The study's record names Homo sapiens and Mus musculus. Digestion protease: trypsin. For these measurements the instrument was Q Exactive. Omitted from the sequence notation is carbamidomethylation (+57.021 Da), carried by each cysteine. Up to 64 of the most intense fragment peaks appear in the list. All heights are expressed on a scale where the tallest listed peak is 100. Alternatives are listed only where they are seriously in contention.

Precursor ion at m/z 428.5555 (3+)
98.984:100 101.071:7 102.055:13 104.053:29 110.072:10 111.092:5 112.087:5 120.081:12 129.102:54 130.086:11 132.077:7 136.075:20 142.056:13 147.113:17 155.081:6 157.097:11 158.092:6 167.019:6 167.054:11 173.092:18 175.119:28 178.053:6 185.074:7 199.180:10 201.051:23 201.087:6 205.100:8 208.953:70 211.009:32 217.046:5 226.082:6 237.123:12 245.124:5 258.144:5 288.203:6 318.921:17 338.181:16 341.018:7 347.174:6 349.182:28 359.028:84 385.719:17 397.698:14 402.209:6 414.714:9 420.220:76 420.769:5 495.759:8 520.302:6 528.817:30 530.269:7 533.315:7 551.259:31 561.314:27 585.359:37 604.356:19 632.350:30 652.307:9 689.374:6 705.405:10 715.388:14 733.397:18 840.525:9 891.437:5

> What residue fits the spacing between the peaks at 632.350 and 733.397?
Spacing 101.047 -> threonine (T), residue mass 101.048.

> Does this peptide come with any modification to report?
Nope.

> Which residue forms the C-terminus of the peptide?
R (arginine).

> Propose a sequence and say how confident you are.
RLFSGATMASSR
Match confidence: firm
Lower-ranked matches: none

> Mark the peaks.
420.22 (y(4)), 551.26 (y(5)), 632.35 (b(6)), 104.05 (imm M), 349.18 (y(3)), 175.12 (y(1)), 561.31 (b(5)), 604.36 (a(6)), 733.40 (b(7)), 715.39 (b(7)-H2O), 120.08 (imm F), 705.41 (a(7)), 652.31 (y(6)), 533.32 (a(5)), 158.09 (y(1)-NH3), 402.21 (y(4)-H2O), 112.09 (imm R-NH3), 245.12 (y(2)-NH3)

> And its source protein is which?
Mitochondrial dicarboxylate carrier (SLC25A10, Q9UBX3, Homo sapiens), residues 159 to 170.

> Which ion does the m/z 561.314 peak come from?
m/z 561.314 = b(5); the first 5 residues (RLFSG), charge 1+.

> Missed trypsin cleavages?
1 left uncut: after R1.

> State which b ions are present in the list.
b5, b6 and b7.